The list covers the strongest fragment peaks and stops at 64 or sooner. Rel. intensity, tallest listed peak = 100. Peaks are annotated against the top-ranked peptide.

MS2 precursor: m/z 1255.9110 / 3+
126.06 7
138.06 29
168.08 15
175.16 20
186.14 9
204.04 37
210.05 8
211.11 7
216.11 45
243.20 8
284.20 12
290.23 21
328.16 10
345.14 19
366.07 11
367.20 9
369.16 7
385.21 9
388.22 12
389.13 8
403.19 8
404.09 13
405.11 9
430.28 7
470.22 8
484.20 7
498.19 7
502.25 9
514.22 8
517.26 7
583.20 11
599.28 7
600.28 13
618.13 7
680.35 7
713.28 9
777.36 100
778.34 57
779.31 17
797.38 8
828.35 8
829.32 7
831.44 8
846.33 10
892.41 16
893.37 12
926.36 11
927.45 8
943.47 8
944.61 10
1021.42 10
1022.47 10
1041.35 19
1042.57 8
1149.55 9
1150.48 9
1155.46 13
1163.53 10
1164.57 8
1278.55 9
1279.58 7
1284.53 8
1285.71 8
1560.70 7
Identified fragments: y1 +R 175.16, y2 +D 290.23, y3 +N 404.09, y4 +L 517.26, y5 +Y 680.35, y6 +P 777.36, y7 +D 892.41, y8 +E 1021.42, y9 +Q 1149.55, y10 +E 1278.55, b2 +SQ 216.11, b3 +E 345.14, b6 +TGD 618.13, b8 +LD 846.33, b18 2+ 944.61, b3-NH3 328.16, b6-H2O 600.28, b7-H2O 713.28, b8-H2O 828.35, b11-H2O 1041.35, b12-NH3 1155.46, b13-NH3 1284.53, y6 isotope 778.34, y10 isotope 1279.58, b13-NH3 isotope 1285.71
Interpretation: SQETGDLDVGGLQ(+0.98)ETDKIIEVEEEQEDPYLNDR with an M+1 precursor
How sure: 0.90
Modified residues: deamidation on Q13 | Monoisotopic mass: 3763.7072 Da | Bond coverage: 15 of 32

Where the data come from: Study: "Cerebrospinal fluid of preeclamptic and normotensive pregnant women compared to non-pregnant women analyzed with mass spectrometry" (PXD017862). Sample: Homo sapiens. CSF (1 mL) taken before anesthetic administration, centrifuged within one hour, stored at -80 °C; label-free LC-MS/MS on an Orbitrap Fusion Lumos. Recorded for this sample: material: cerebrospinal fluid; clinical group: non-pregnant. Proteins were cut into peptides with trypsin. Spectra from Orbitrap Fusion Lumos, fragmentation method HCD. Fragment tolerance: 0.5 m/z.